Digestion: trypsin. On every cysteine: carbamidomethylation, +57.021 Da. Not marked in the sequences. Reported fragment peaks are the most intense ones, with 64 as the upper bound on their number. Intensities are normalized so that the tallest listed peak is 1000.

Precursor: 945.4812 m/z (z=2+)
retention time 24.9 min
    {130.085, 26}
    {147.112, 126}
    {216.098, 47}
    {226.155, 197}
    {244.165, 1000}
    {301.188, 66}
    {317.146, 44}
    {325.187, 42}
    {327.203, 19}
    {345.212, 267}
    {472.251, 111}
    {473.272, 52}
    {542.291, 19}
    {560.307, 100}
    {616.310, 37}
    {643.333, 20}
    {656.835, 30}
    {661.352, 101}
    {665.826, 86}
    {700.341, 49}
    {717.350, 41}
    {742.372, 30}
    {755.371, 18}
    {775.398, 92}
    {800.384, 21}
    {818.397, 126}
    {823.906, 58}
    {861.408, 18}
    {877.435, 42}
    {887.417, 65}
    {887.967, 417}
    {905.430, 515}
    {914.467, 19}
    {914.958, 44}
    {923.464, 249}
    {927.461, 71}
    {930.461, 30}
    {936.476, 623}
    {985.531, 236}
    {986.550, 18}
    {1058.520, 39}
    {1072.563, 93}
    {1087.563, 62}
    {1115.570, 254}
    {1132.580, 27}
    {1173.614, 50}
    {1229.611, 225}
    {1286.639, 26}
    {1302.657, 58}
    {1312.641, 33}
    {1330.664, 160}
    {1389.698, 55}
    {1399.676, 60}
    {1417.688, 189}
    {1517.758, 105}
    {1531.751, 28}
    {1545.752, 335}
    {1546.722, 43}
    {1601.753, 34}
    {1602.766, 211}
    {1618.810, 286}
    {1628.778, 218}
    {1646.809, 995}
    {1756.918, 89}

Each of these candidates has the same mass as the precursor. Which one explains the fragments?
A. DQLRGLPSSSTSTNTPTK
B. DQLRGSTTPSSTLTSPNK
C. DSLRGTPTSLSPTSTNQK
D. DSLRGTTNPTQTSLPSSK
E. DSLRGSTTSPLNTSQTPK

E
b and y ion matches: 10 for A, 4 for B, 5 for C, 3 for D and 24 for E.

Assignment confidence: 99%
Ion assignments:
130.085 y1-NH3
147.112 y1
216.098 int(NT)
226.155 y2-H2O
244.165 y2
317.146 int(TSQ)
325.187 int(PLN)
327.203 y3-H2O
345.212 y3
472.251 b4
473.272 y4
542.291 y5-H2O
560.307 y5
616.310 b6
643.333 y6-H2O
656.835 b13-H2O++
661.352 y6
665.826 b13++
700.341 b14-H2O++
717.350 b7
775.398 y7
800.384 b8-H2O
818.397 b8
823.906 b16++
877.435 a9
887.417 b9-H2O
887.967 y17++
905.430 b9
936.476 precursor-H2O++
985.531 y9
1072.563 y10
1115.570 b11
1173.614 y11
1229.611 b12
1302.657 a13
1312.641 b13-H2O
1330.664 b13
1389.698 a14
1399.676 b14-H2O
1417.688 b14
1517.758 a15
1545.752 b15
1618.810 a16
1628.778 b16-H2O
1646.809 b16
1756.918 y17-H2O